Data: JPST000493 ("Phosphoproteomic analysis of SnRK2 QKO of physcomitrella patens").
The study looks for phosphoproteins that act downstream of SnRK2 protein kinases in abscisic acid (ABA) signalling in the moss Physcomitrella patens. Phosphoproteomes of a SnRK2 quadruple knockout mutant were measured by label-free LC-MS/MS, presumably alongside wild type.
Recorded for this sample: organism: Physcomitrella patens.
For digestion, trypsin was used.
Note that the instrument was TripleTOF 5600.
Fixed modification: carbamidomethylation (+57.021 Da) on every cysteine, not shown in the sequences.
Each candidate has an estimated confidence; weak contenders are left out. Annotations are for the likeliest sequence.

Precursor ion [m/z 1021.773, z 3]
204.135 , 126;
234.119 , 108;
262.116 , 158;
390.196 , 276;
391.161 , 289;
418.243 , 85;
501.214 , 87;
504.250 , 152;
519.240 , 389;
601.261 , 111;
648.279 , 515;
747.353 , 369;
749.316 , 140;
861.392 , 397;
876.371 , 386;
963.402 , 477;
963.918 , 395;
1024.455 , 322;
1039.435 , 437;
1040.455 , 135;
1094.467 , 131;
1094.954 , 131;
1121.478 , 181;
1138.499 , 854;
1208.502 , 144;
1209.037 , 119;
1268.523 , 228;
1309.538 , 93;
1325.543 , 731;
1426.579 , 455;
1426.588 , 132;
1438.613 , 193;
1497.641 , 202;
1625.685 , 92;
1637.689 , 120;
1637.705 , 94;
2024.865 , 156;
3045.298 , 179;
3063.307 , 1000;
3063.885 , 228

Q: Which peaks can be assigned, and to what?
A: 3063.307 (p), 1138.499 (b9), 1325.543 (y12), 648.279 (y6), 963.402 (y18 2+), 1039.435 (b8), 861.392 (y8), 519.240 (y5), 876.371 (b7), 747.353 (y7), 1024.455 (y9), 391.161 (b3), 390.196 (y4), 1268.523 (y11), 1497.641 (y14), 1438.613 (b12), 1121.478 (b9-NH3), 262.116 (b2), 2024.865 (y19), 504.250 (b4), 749.316 (y14 2+), 1426.588 (y13), 1094.467 (y20 2+), 204.135 (y2), 601.261 (b5-H2O), 234.119 (a2), 1637.705 (b14), 1625.685 (y15)

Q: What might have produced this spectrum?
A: NFELDQEYVGNEQATGEDYNVEEGEGK
Reliability: high, 99%
Next best: none in contention

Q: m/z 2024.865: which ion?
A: The peak at m/z 2024.865 is y19: the last 19 residues (VGNEQATGEDYNVEEGEGK), charge 1+.

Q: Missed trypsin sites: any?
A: No.